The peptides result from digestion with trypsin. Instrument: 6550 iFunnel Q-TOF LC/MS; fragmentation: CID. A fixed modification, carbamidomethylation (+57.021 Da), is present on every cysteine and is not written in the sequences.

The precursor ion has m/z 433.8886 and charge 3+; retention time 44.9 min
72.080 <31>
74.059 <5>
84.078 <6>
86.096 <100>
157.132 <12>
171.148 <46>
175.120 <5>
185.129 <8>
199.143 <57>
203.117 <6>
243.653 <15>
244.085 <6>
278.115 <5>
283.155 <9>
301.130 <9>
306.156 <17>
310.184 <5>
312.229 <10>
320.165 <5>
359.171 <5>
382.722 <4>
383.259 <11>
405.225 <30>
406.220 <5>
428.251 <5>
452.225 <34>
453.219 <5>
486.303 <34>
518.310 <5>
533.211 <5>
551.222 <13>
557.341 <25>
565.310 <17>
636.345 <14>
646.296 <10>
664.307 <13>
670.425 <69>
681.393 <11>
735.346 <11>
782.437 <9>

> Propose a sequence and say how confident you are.
HYYSIAINYR
Chance of being right: 0.99

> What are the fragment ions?
y1 at 175.120 | y3 at 452.225 | y4 at 565.310 | y4²⁺ at 283.155 | y5 at 636.345 | b2 at 301.130 | b4 at 551.222 | b5 at 664.307 | b6 at 735.346 | b4-H2O at 533.211 | b5-H2O at 646.296 | b6-H2O²⁺ at 359.171 | imm. L/I at 86.096

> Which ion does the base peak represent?
m/z 86.096 = imm. L/I; the immonium ion of leucine or isoleucine.